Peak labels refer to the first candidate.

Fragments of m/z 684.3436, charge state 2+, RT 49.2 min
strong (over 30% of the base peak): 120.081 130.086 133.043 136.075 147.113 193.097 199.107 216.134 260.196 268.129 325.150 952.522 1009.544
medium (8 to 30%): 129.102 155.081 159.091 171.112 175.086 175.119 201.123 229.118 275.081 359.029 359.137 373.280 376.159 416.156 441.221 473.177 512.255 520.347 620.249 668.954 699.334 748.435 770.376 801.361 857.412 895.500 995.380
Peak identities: 147.11: y1 +K; 260.20: y2 +I; 373.28: y3 +I; 520.35: y4 +F; 748.44: y6 +NN; 895.50: y7 +F; 952.52: y8 +G; 1009.54: y9 +G; 199.11: b2 +[+27.9949]-GL; 359.14: b3 +C[+57.0215]; 416.16: b4 +G; 473.18: b5 +G; 620.25: b6 +F; 129.10: y1-H2O; 130.09: y1-NH3; 171.11: a2; 275.08: C[+57.0215]GG internal; 376.16: FNN internal; 120.08: imm(F); 133.04: imm(C(cam))
Best hit: [+27.9949]-GLC[+57.0215]GGFNNFIIK - 90%
Modifications: formylation on the N-terminus and carbamidomethylation on C3
Formula: C62H94N16O17S
Error: +1.7 ppm
Intensity explained: 60%
Bond coverage: 9 of 11
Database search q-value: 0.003
Observed mass: 1366.673 Da
Order not fixed by the main ion series: G1-L2

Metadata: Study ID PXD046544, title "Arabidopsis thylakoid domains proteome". Taxon: Arabidopsis thaliana. Sample conditions: strain: Col-0; genotype: wild type; material: thylakoid stroma lamellae fraction. Peptides were produced with trypsin as the protease. Note that the data were acquired on Q Exactive with HCD fragmentation.